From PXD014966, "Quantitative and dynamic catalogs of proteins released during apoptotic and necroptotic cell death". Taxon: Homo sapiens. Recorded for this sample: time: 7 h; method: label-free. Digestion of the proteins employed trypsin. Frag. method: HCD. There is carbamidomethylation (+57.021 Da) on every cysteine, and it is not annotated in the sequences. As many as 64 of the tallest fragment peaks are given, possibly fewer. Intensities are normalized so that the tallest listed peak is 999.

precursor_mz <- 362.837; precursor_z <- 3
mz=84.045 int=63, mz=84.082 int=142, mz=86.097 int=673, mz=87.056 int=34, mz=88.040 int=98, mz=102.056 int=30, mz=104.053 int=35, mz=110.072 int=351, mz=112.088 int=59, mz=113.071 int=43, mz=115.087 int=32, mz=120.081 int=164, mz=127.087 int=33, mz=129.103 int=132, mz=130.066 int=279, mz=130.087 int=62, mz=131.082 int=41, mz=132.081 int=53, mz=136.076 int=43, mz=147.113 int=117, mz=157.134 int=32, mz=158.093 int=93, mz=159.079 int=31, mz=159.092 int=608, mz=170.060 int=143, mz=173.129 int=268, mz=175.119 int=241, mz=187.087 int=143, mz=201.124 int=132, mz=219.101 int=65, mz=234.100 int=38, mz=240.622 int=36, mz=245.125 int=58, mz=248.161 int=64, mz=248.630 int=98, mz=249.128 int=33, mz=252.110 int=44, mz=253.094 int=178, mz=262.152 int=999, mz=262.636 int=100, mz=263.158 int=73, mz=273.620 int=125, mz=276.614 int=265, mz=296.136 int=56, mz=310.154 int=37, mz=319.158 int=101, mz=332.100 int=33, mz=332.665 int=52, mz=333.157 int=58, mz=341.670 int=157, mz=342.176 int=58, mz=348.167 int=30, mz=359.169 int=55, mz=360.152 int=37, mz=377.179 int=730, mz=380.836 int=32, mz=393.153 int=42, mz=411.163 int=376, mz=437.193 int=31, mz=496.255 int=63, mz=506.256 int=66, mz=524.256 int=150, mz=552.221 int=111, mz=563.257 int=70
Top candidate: GTHDLWDSR (confident, 99%)
Modified residues: none; Chemical formula: C46H67N15O16; Calculated monoisotopic mass: 1085.4890 Da; Explained intensity: 57%; Taxon: Homo sapiens; Observed mass: 1085.489 Da
Ion assignments: [(86.097, "L/I immonium"), (88.040, "D immonium"), (110.072, "H immonium"), (112.088, "R-NH3 immonium"), (131.082, "a(2)+"), (158.093, "y(1)-NH3+"), (159.079, "b(2)+"), (159.092, "W immonium"), (175.119, "y(1)+"), (245.125, "y(2)-NH3+"), (253.094, "internal HD"), (262.152, "y(2)+"), (273.620, "y(4)-NH3++"), (296.136, "b(3)+"), (359.169, "y(3)-H2O+"), (360.152, "y(3)-NH3+"), (377.179, "y(3)+"), (393.153, "b(4)-H2O+"), (411.163, "b(4)+"), (563.257, "y(4)+")]